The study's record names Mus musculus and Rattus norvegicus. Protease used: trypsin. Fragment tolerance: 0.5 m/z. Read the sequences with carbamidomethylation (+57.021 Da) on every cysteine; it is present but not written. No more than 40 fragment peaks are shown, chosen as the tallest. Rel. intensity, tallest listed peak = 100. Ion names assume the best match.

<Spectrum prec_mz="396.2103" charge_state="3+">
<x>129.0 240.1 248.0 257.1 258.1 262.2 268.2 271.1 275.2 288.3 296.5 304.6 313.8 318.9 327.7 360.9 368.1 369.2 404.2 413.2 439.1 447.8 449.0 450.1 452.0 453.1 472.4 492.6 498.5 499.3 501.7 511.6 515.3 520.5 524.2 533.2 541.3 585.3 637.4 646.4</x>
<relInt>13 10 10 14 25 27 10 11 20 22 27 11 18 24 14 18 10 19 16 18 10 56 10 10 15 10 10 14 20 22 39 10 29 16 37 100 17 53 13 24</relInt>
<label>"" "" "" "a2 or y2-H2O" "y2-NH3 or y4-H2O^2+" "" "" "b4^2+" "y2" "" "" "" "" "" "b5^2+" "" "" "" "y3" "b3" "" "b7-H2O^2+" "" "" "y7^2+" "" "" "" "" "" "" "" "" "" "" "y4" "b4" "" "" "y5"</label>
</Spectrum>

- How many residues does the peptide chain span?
  Length: 9 residues.

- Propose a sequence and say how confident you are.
  QRQQLEEQK
Probability correct: 0.99

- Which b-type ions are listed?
  b3, b4 and b5.

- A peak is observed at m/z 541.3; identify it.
  m/z 541.3, ion b4, the first 4 residues (QRQQ), charge 1+.